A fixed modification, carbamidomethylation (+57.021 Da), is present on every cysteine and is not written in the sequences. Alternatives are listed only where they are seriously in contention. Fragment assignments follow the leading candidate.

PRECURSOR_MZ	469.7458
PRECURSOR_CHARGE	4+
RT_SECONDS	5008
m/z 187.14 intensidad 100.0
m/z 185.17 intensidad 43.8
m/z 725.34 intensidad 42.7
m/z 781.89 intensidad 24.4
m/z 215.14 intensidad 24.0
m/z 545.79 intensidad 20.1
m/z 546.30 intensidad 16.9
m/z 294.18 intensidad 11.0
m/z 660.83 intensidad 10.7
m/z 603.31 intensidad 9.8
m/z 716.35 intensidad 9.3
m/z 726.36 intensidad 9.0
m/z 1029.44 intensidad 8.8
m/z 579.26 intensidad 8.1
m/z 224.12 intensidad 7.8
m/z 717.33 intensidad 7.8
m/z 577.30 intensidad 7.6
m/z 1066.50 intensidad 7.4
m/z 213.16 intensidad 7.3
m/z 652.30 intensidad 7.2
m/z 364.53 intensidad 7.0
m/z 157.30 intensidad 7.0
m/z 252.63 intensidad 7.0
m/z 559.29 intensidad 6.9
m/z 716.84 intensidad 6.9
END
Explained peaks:
- y2+, 294.18
- y4+, 559.29
- y8++, 545.79
- y9++, 603.31
- y10++, 660.83
- y11++, 725.34
- y12++, 781.89
- b2+, 215.14
- y10-NH3++, 652.30
- y11-NH3++, 716.84
- a2+, 187.14
- int. LV-CO, 185.17
- int. LV, 213.16
Top candidate: TLVIEDDVRFEHQFK
Match confidence: 0.99
Error: +0.8 ppm | Explained intensity: 75% | Cleavages seen: 8 of 14 | From protein: Procollagen galactosyltransferase 2 (COLGALT2, Q8IYK4) | Residues: 432-446 | Protein's organism: Homo sapiens | Precursor neutral mass: 1874.954 Da | Order not shown by the fragments: T1-L2, V8-E11, H12-Q13, F14-K15

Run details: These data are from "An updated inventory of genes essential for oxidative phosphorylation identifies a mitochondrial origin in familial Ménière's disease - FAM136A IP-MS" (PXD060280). The sample was taken from Homo sapiens. Enzyme used for proteolysis: trypsin. Run on Orbitrap Exploris 480, fragmented with HCD.